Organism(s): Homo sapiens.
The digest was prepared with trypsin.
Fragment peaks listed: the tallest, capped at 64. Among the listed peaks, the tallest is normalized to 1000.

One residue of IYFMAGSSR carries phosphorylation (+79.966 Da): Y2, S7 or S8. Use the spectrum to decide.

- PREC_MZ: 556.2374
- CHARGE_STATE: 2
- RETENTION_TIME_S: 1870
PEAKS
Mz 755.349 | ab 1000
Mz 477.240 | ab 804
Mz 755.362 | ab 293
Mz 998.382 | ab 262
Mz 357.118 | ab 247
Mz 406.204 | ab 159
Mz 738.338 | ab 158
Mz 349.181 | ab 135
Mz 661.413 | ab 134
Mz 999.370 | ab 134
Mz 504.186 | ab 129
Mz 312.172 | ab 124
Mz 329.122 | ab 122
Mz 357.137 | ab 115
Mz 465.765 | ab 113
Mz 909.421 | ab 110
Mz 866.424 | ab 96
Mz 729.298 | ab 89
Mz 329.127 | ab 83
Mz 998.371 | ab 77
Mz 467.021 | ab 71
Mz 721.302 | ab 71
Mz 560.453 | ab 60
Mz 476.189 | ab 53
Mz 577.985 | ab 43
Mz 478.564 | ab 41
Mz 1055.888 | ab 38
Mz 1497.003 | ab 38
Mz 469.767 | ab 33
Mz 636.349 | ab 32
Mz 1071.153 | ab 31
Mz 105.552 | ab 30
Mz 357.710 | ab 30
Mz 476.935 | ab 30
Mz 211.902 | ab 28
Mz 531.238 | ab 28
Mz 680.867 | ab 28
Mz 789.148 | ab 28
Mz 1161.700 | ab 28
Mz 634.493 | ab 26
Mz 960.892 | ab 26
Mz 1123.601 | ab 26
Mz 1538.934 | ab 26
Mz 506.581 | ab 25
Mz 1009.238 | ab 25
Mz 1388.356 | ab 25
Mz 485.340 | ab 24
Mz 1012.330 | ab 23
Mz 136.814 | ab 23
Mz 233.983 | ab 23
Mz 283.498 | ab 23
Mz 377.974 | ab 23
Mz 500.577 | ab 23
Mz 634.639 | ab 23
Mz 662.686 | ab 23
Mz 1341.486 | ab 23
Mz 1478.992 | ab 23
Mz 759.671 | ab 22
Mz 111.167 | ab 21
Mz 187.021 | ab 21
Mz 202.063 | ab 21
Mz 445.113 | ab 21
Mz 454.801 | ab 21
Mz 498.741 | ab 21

Y2 is the modified position, so the peptide reads IY(ph)FMAGSSR. A modification at Y2 accounts for b2 at 357.118, y5 at 477.240 and y7 at 755.349, whereas one at S7 does not. Fits Y2, not S8: b2 at 357.118, y5 at 477.240 and y7 at 755.349.

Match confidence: high
Fragment ions:
m/z 349.181: y3
m/z 406.204: y4
m/z 477.240: y5
m/z 755.349: y7
m/z 998.382: y8
m/z 357.118: b2
m/z 504.186: b3
m/z 329.127: a2
m/z 476.189: a3